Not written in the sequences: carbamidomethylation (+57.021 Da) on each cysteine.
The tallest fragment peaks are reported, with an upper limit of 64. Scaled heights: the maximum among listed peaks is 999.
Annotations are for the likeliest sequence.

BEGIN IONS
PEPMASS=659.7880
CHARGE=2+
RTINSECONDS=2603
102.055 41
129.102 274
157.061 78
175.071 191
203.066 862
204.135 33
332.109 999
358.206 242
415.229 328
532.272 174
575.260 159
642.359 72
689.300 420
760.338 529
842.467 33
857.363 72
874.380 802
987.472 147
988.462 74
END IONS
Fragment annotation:
  102.055 immonium E
  129.102 y1-18
  175.071 a2
  203.066 b2
  204.135 y2
  332.109 b3
  358.206 y4
  415.229 y5
  575.260 y6
  689.300 y7
  760.338 y8
  857.363 y9-17
  874.380 y9
  987.472 y10
Best match: SDELNANCGPGGK, probability 0.99
Formula: C51H83N17O22S
Mass error: -0.4 ppm
Share of listed intensity explained: 92%
Neutral mass: 1317.561 Da

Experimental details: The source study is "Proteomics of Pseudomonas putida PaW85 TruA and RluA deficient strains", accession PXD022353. Organism(s): Pseudomonas putida KT2440. Sample details: strain: PaW85 (KT2440 isogenic); material: whole cells; genotype: wild type; medium: M9 glucose + casamino acids; time: mid-log phase. Peptides were generated by digestion with trypsin. Spectra were acquired on LTQ Orbitrap XL.